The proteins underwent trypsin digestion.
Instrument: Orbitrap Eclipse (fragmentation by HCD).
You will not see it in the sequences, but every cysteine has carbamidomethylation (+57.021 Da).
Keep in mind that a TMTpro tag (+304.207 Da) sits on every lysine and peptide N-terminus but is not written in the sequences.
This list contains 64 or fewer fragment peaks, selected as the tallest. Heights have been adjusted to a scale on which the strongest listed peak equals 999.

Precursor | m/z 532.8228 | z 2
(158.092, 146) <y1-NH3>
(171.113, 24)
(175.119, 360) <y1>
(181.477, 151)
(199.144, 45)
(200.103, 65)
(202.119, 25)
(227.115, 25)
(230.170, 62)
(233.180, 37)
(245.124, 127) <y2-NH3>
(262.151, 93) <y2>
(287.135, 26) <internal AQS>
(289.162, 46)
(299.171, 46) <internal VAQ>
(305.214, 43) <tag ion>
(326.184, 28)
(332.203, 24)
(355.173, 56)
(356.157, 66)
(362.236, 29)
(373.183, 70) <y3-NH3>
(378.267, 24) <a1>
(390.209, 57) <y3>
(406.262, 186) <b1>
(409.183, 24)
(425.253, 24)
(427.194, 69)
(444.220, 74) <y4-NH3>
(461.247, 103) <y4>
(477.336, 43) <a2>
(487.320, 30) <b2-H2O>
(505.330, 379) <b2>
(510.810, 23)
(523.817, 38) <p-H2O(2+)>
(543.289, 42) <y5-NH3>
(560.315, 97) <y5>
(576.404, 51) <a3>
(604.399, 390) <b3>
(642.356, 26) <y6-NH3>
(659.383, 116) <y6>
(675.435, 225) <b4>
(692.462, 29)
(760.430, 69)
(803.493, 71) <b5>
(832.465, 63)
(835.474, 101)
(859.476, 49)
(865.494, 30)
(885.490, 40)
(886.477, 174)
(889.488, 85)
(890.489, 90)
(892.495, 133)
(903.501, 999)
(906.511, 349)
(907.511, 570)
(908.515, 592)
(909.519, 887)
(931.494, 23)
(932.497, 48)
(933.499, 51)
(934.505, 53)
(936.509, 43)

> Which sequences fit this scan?
TVVAQSR
Est. probability: 99%
Alternatives: n/a

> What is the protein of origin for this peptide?
480-kDa ankyrinG (Ank3, W6PPR4, Mus musculus), residues 2684 to 2690.